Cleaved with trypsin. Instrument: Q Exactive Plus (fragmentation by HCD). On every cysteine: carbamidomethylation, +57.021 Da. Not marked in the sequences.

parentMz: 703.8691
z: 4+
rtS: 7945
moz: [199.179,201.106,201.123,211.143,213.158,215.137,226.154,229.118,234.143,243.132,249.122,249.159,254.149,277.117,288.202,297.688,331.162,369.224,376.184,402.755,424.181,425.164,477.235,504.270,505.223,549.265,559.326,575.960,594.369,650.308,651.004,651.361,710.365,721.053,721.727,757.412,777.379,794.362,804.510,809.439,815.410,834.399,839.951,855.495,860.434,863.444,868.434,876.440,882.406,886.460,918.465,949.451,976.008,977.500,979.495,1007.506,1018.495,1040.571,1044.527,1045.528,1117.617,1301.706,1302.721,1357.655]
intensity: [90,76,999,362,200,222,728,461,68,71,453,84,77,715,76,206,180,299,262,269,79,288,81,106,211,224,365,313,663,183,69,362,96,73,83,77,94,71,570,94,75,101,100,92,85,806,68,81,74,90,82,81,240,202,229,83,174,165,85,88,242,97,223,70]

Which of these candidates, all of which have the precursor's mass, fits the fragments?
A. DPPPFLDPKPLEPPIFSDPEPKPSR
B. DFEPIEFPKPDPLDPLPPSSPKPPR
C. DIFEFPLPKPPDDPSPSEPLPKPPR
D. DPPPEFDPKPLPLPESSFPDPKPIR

C.

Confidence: 0.99
Fragment ions:
mz,ion
201.123,a2
863.444,y16++
226.154,internal PK
277.117,internal FE
594.369,y5
804.510,y7
229.118,b2
249.122,internal FE-CO
559.326,y10++
211.143,internal PL
651.361,y12++
575.960,y16+++
369.224,y3
425.164,internal PPDD
402.755,y7++
376.184,b3
1117.617,y10
976.008,y18++
505.223,b4
297.688,y5++
650.308,internal PKPPDD
1301.706,y12
249.159,y4++
918.465,y17-H2O++
424.181,internal FEF
815.410,b22+++
721.053,y20+++
651.004,y18+++